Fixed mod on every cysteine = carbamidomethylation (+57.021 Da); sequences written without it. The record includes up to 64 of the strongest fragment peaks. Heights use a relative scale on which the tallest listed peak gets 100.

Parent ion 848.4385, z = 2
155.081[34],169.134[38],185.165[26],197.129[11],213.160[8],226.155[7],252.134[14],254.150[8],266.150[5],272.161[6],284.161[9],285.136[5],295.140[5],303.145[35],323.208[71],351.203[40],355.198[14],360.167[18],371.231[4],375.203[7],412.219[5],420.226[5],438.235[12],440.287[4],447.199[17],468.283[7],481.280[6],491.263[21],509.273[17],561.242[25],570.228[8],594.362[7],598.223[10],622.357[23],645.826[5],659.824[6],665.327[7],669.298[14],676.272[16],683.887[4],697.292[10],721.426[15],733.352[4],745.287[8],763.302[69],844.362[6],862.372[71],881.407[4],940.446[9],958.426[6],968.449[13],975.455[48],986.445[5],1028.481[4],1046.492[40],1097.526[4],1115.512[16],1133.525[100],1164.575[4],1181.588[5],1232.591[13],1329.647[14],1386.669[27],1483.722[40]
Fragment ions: 303.145: y2, 360.167: y3, 447.199: y4, 561.242: y5, 676.272: y6, 763.302: y7, 862.372: y8, 975.455: y9, 1046.492: y10, 1133.525: y11, 1232.591: y12, 1329.647: y13, 665.327: y13++, 1386.669: y14, 1483.722: y15, 213.160: b2, 721.426: b8, 285.136: y2-H2O, 745.287: y7-H2O, 844.362: y8-H2O, 958.426: y9-NH3, 1028.481: y10-H2O, 1115.512: y11-H2O, 733.352: y15-H2O++, 185.165: a2, 155.081: internal PG, 169.134: internal PV-CO, 197.129: internal PV, 252.134: internal PGP, 254.150: internal GPV, 266.150: internal PVS-H2O, 272.161: internal SAI, 284.161: internal PVS, 351.203: internal PGPV, 355.198: internal PVSA, 371.231: internal VSAI, 438.235: internal PGPVS, 468.283: internal PVSAI, 509.273: internal PGPVSA
Shortlist: {"VLPGPVSAIVSDNSGHF": "99%"}
Calculated mass: 1694.8628 Da; Backbone bonds with an ion: 14 of 16; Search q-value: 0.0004; Taxon: Caenorhabditis elegans; Precursor neutral mass: 1694.862 Da; Peptide ends: one end was not made by the enzyme; Residues the ladder does not order: V1-L2, H16-F17

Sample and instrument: Sample species: Caenorhabditis elegans. Experimental condition: strain: syp-4::ha(ie29); gfp::cosa-1(meIs8); genotype: HA-tagged SYP-4, GFP-tagged COSA-1; material: meiotic nuclei from germline; time: young adult (48 hours after L1); medium: peptone-enriched nematode growth medium with E. coli OP50; treatment: bait: anti-HA antibody (SYP-4::HA); extract: anti-HA immunoprecipitation, in-gel digestion. The protein sample was treated with chymotrypsin for digestion.